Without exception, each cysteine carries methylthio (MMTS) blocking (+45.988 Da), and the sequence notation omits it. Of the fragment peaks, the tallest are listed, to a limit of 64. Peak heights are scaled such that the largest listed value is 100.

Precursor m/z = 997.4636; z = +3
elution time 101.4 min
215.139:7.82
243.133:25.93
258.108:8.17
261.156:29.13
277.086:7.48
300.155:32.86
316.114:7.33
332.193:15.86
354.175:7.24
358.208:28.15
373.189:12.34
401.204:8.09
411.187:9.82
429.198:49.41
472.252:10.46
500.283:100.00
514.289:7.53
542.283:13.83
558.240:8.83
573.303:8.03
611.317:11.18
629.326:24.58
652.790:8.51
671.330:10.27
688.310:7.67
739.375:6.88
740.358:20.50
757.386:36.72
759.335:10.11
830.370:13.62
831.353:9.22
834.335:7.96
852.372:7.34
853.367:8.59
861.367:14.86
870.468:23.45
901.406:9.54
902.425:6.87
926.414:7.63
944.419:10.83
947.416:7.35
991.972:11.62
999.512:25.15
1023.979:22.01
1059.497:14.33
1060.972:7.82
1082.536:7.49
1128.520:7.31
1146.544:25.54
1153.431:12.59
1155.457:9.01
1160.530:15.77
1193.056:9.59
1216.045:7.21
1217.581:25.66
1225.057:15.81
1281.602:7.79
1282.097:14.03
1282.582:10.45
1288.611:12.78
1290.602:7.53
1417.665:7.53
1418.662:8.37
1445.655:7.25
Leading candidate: GEIEIESDAPM(+15.99)KEQEAAM(+15.99)EIQEPAANK, probability 90%
PTMs: oxidation on M11 and oxidation on M18
Calculated mass: 2989.3532 Da
Intensity explained: 73%
From protein: PHD finger protein 3 (PHF3, Q92576)
Position in protein: 1057-1083
Protein's organism: Homo sapiens
Precursor neutral mass: 2989.369 Da
Marked peaks: 500.283 [y5], 429.198 [b4], 757.386 [y7], 300.155 [b3], 261.156 [y2], 243.133 [EI internal], 1217.581 [y11], 1146.544 [y10], 999.512 [y9], 629.326 [y6], 870.468 [y8], 1023.979 [y18²⁺], 332.193 [y3], 1225.057 [y22²⁺], 1160.530 [y21²⁺], 1059.497 [y19²⁺], 542.283 [b5], 1288.611 [y12], 373.189 [PM(+15.99)K internal], 991.972 [y18-CH4SO²⁺], 611.317 [y6-H2O], 944.419 [b9], 671.330 [b6], 759.335 [PM(+15.99)KEQE internal], 411.187 [b4-H2O], 1193.056 [y22-CH4SO²⁺], 1418.662 [y13 13C], 258.108 [EQ internal], 401.204 [a4], 215.139 [EI-CO internal], 926.414 [b9-H2O], 514.289 [a5], 1417.665 [y13], 277.086 [M(+15.99)E internal], 1128.520 [y21-CH4SO²⁺], 1445.655 [b13], 354.175 [PAAN internal], 1216.045 [y22-H2O²⁺], 739.375 [y7-H2O]
Probable co-eluting peptide: LSHEDDHILEDAGSSDISSDAACTNPNK [z=3] - 358.208 [y3], 472.252 [y4], 573.303 [y5], 834.335 [b7], 947.416 [b8]

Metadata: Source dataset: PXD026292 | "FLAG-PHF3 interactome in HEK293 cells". Origin (species): Homo sapiens. Experimental condition: strain: HEK293T; material: cells (anti-FLAG immunoprecipitate); time: 48 h after transfection. Digestion: trypsin. Instrument: Q Exactive; fragmentation: HCD.